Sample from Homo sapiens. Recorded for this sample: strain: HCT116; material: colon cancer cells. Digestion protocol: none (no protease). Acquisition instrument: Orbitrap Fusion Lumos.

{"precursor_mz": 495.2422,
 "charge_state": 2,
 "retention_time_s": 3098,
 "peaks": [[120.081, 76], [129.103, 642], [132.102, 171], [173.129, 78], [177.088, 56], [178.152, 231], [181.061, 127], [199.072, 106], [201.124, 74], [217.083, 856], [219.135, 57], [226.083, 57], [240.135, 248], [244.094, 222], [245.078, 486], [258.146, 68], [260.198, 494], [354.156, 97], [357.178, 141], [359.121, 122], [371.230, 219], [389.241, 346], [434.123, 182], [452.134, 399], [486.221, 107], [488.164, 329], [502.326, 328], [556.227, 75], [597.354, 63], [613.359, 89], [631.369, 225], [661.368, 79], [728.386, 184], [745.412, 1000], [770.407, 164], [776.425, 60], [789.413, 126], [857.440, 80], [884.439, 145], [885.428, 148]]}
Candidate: DENEIEKL, probability 99%
Mods: none; Formula: C41H68N10O18; Precursor mass error: -1.5 ppm; Explained intensity: 65%; Bond coverage: 6 of 7; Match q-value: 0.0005; Organism: Homo sapiens
Peak annotations:
  745.412 y6
  217.083 a2
  260.198 y2
  245.078 b2
  389.241 y3
  488.164 b4
  502.326 y4
  240.135 internal-EK-H2O
  631.369 y5
  244.094 internal-EN
  371.230 y3-H2O
  728.386 y6-NH3
  132.102 y1
  357.178 internal-NEI
  359.121 b3
  486.221 internal-ENEI
  613.359 y5-H2O
  258.146 internal-EK
  226.083 internal-EN-H2O